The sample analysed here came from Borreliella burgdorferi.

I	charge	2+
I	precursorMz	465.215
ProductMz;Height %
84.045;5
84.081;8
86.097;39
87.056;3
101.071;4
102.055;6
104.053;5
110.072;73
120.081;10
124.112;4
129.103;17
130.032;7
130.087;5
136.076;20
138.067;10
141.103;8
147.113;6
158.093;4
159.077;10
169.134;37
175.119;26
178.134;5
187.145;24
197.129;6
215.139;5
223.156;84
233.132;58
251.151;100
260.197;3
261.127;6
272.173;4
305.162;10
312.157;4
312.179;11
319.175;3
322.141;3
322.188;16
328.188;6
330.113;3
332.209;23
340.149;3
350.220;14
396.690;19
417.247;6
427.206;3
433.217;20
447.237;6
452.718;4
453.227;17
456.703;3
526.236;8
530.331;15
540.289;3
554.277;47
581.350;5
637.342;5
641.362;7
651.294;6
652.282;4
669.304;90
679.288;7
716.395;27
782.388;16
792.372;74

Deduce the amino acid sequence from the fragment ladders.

The precursor's neutral mass is 928.415 Da, given m/z 465.215 and charge 2+.

From a start of water plus a proton (19.018), the y ions read from the C-terminal end:
y1 175.119: +156.101 = R
y2 322.188: +147.069 = F
y3 453.227: +131.039 = M
y4 554.277: +101.050 = T
y5 669.304: +115.027 = D
y6 782.388: +113.084 = L/I
Mass difference, last y ion to MH+: 147.03 = M(+15.99)

For the matched peptide, M[+15.9949]IDTMFR, the calculated mass is 928.415 Da. The masses do not tell L from I, so that choice is not read from the ladders.

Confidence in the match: very strong
Peak labels: 175.119 is y(1) +R, 322.188 is y(2) +F, 453.227 is y(3) +M, 554.277 is y(4) +T, 669.304 is y(5) +D, 782.388 is y(6) +I, 261.127 is b(2) +M[+15.9949]I, 158.093 is y(1)-NH3, 305.162 is y(2)-NH3, 651.294 is y(5)-H2O, 652.282 is y(5)-NH3, 197.129 is b(2)-CH4SO, 312.157 is b(3)-CH4SO, 233.132 is a(2), 433.217 is parent-CH4SO++, 456.703 is parent-NH3++, 86.097 is Imm-L/I, 104.053 is Imm-M, 120.081 is Imm-F